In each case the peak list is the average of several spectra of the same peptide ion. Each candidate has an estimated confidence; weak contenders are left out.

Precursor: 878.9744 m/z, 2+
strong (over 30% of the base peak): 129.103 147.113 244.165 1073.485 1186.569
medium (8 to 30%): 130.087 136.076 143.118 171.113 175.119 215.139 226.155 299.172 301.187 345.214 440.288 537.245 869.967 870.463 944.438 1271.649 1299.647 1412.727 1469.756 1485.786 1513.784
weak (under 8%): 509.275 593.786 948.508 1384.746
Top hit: RQVWMGGEELILTPK - 99%
Modified residues: none | Elemental formula: C79H129N21O22S | Theoretical neutral mass: 1755.9342 Da | Matched intensity: 83% | From protein: Transcriptional regulatory protein BasR (basR, P30843) | Order not shown by the fragments: R1-E8
Peak identities: 147.113 (y1); 244.165 (y2); 345.214 (y3); 944.438 (b8); 1073.485 (b9); 537.245 (b9 2+); 1186.569 (b10); 593.786 (b10 2+); 1299.647 (b11); 1412.727 (b12); 1513.784 (b13); 129.103 (y1-H2O); 130.087 (y1-NH3); 226.155 (y2-H2O); 440.288 (y4-H2O); 1271.649 (a11); 1384.746 (a12); 1485.786 (a13); 869.967 (precursor-H2O 2+); 870.463 (precursor-NH3 2+); 215.139 (int. LT)

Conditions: The analysed material came from Escherichia coli. Fragmentation: HCD.